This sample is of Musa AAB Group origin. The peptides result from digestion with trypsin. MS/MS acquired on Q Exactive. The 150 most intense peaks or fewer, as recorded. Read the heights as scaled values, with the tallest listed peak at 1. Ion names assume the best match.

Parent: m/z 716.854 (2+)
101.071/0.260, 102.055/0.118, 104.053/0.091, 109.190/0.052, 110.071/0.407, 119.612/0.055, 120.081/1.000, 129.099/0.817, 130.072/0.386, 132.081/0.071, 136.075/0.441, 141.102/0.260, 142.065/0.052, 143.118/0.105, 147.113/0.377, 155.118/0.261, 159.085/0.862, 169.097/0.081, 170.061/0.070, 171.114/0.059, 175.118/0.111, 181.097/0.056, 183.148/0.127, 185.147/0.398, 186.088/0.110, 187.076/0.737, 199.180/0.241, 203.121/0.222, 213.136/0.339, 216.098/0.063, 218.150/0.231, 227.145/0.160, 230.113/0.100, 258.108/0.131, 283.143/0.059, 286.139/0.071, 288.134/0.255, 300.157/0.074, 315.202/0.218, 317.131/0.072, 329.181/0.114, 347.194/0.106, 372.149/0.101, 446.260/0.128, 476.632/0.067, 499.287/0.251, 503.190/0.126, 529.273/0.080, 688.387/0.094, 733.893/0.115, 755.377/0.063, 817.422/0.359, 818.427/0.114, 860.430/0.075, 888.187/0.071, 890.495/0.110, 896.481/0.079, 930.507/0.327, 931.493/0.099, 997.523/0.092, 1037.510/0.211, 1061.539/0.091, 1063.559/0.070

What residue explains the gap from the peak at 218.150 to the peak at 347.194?
Gap 129.044: glutamate (E), residue mass 129.043.

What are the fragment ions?
102.055 E immonium | 104.053 M immonium | 147.113 y1 | 218.150 y2 | 230.113 a3 | 258.108 b3 | 329.181 y3-H2O | 347.194 y3 | 372.149 b4 | 446.260 y4 | 503.190 b5 | 688.387 y6 | 817.422 y7 | 818.427 y7 iso1 | 930.507 y8 | 1061.539 y9

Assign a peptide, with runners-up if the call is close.
DAANMIEELVEAK
P(correct): 99%

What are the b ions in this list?
b3, b4 and b5.